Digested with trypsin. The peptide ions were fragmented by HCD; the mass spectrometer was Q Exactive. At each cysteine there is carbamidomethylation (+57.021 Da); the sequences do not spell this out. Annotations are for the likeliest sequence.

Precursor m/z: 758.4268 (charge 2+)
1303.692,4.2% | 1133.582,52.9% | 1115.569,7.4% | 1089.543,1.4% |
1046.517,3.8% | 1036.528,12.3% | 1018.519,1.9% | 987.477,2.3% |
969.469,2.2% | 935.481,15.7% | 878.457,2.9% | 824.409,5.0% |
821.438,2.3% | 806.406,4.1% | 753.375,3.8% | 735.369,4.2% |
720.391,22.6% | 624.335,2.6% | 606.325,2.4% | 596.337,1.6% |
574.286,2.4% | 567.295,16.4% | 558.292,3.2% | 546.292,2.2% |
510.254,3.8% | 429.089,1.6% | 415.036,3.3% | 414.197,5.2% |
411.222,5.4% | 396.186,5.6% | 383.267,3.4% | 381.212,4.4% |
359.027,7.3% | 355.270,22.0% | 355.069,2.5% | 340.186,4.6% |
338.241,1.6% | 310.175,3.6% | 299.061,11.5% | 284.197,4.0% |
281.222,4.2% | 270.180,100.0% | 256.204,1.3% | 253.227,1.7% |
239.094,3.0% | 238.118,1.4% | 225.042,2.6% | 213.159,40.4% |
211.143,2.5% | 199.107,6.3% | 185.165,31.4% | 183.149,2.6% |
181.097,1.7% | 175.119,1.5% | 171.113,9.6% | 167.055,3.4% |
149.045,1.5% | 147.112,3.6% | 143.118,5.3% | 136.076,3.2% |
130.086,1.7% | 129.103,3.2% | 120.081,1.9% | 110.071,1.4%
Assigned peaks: 147.112 (y1), 310.175 (y2), 381.212 (y3), 510.254 (y4), 720.391 (y6), 821.438 (y7), 411.222 (y7²⁺), 878.457 (y8), 935.481 (y9), 1036.528 (y10), 1133.582 (y11), 567.295 (y11²⁺), 1303.692 (y13), 213.159 (b2), 270.180 (b3), 383.267 (b4), 129.103 (y1-H2O), 130.086 (y1-NH3), 1018.519 (y10-H2O), 1115.569 (y11-H2O), 558.292 (y11-H2O²⁺), 185.165 (a2), 355.270 (a4), 143.118 (internal LG-CO), 171.113 (internal LG), 181.097 (internal PT-H2O), 183.149 (internal LP-CO), 199.107 (internal PT), 211.143 (internal LP), 284.197 (internal LGL), 340.186 (internal PLE), 414.197 (internal PTGGT), 574.286 (internal PLEAY), 136.076 (Y immonium)
Peptide call: VLGLPTGGTPLEAYK (confidence 0.99)
Mods: none
Theoretical neutral mass: 1514.8344 Da
Precursor error: +3.0 ppm
Intensity explained: 82%
Cleavages seen: 12 of 14
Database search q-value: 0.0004
Peptide ends: one end was not made by the enzyme